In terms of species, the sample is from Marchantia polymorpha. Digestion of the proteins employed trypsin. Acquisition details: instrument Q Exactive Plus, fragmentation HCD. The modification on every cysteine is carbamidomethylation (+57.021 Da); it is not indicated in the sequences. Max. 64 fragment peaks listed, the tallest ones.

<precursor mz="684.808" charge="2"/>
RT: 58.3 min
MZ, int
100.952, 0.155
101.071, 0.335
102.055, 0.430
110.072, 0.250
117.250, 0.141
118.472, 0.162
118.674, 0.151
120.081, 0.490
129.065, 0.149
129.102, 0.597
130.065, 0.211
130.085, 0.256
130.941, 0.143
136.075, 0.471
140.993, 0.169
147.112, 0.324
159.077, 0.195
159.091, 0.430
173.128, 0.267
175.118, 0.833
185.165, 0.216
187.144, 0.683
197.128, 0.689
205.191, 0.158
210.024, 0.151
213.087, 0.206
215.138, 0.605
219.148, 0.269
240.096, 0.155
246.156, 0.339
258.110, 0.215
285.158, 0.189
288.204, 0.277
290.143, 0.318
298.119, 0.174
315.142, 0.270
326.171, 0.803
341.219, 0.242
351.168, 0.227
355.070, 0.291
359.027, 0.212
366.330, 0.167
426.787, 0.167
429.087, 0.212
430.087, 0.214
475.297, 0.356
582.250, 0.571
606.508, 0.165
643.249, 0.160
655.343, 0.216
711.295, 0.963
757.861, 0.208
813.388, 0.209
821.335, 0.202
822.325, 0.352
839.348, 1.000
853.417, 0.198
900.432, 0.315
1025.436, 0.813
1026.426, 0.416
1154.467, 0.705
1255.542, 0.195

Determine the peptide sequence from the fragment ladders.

The precursor m/z of 684.808 at charge 2+ translates to a neutral mass of 1367.601 Da.

From the C-terminus, the y series, with water plus one proton (19.018) as its origin:
y1 175.118: +156.100 = R
y2 290.143: +115.025 = D
y4 582.250: +292.107 = a gap that could be E + Y
y5 711.295: +129.045 = E
y6 839.348: +128.053 = Q
y7 1025.436: +186.088 = W
y8 1154.467: +129.031 = E
Remainder from the last y ion to MH+: 214.14 = a gap that could be L/I + T

These singly charged ions give only part of the sequence: {214.14}EWQE{292.107}DR.

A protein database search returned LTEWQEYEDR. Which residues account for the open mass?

Gap 214.14 -> LT (214.132)
Gap 292.107 -> YE (292.106)
Whole peptide: calculated 1367.599 Da, measured 1367.601.

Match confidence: almost certain, 99%
Labelled peaks: imm(Q) 101.071 | imm(E) 102.055 | imm(Y) 136.075 | imm(W) 159.091 | y1 175.118 | a2 187.144 | b2-H2O 197.128 | b2 215.138 | internal QE-H2O 240.096 | internal QE 258.110 | y2 290.143 | internal WQ 315.142 | b3-H2O 326.171 | y4 582.250 | y5 711.295 | y6-H2O 821.335 | y6-NH3 822.325 | y6 839.348 | y7 1025.436 | y8 1154.467 | y9 1255.542